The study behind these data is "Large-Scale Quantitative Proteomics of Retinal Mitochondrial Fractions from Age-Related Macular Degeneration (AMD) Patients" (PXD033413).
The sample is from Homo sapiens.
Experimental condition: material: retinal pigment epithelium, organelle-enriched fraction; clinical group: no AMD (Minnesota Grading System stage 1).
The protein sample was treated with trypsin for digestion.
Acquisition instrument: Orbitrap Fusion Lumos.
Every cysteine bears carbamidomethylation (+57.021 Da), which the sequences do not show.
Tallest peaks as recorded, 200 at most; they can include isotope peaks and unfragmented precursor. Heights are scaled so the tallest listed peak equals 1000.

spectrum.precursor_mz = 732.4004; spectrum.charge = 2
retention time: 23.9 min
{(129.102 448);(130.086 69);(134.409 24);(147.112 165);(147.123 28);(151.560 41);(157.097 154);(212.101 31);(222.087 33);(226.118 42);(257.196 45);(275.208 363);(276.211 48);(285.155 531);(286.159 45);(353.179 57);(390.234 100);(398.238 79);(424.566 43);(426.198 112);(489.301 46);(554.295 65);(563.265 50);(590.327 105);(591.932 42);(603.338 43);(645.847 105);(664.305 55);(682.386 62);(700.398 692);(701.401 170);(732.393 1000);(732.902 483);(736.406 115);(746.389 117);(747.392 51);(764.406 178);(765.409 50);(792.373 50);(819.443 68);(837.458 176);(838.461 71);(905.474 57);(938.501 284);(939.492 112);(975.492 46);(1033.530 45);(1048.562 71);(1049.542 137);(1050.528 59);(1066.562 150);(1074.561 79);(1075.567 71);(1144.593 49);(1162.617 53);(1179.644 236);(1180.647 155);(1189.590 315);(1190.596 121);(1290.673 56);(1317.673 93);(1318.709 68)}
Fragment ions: y6 at 700.398 | b3 at 285.155 | a2 at 129.102 | y2 at 275.208 | b11 at 1189.590 | y8 at 938.501 | y10 at 1179.644 | b7 at 764.406 | y7 at 837.458 | y6 13C at 701.401 | y1 at 147.112 | y10 13C at 1180.647 | b2 at 157.097 | y9 at 1066.562 | y9-NH3 at 1049.542 | b11 13C at 1190.596 | b7-H2O at 746.389 | a7 at 736.406 | int PNVD at 426.198 | y11-NH3^2+ at 645.847 | y10^2+ at 590.327 | y3 at 390.234 | b12 at 1317.673 | b10 at 1074.561 | b4 at 398.238 | b10 13C at 1075.567 | y7 13C at 838.461 | y9-H2O at 1048.562 | y1-NH3 at 130.086 | y7-H2O at 819.443 | int PNVDK at 554.295 | y6-H2O at 682.386 | y11-NH3 at 1290.673 | y10-NH3 at 1162.617 | b7-H2O 13C at 747.392 | b7 13C at 765.409 | y2 13C at 276.211 | y4 at 489.301 | b9 at 975.492 | y2-H2O at 257.196 | b3 13C at 286.159 | y5 at 603.338 | int PN at 212.101
What it could be:
- GVQLQTHPNVDKK | 99%
Mods: none; Chemical formula: C63H106N20O20; Calculated monoisotopic mass: 1462.7892 Da; Mass error: -2.0 ppm; Share of listed intensity explained: 73%; Backbone bonds with an ion: 11 of 12; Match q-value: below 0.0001; Species: Homo sapiens